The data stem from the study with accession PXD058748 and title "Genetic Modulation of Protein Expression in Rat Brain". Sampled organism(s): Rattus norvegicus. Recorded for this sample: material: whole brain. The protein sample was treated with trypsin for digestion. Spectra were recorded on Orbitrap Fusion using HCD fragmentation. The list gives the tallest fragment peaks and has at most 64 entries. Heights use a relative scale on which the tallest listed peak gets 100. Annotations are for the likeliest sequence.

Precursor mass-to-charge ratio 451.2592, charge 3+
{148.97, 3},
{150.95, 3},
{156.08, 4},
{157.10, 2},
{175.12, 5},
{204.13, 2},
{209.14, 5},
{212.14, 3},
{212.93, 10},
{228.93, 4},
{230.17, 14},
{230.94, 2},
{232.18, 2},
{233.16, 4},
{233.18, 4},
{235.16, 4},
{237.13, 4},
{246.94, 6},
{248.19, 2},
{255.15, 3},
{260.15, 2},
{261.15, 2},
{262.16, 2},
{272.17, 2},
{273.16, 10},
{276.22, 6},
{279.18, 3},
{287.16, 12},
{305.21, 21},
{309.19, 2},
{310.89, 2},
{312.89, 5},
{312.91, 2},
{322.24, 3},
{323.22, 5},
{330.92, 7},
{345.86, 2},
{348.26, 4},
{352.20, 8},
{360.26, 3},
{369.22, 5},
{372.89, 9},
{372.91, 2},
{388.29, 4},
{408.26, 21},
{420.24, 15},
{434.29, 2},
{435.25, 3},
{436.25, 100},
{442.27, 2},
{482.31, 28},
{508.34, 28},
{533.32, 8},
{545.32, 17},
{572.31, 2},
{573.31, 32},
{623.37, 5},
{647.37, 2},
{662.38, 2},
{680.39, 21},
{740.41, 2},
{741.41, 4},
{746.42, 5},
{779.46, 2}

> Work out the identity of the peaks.
508.34,y2 +GK(+304.21)
623.37,y3 +D
680.39,y4 +G
779.46,y5 +V
436.25,b1 +(+304.21)-M
573.31,b2 +H
287.16,b2^2
434.29,y1-NH3
662.38,y4-H2O
408.26,a1
545.32,a2
157.10,int VG
209.14,int HV-CO
237.13,int HV
305.21,intact tag

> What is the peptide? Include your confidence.
(+304.21)-MHVGDGK(+304.21)
Reliability: 99%
Next best: none in contention

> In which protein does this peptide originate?
Metabotropic glutamate receptor 5 (Grm5, P31424), residues 844 to 850; the same sequence is also encoded elsewhere (other genes: 3).

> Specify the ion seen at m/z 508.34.
The signal at m/z 508.34 is annotated y2: the last 2 residues (GK), charge 1+.

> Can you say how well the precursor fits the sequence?
The theoretical value, m/z 451.2598, yields a relative error of -1.3 ppm.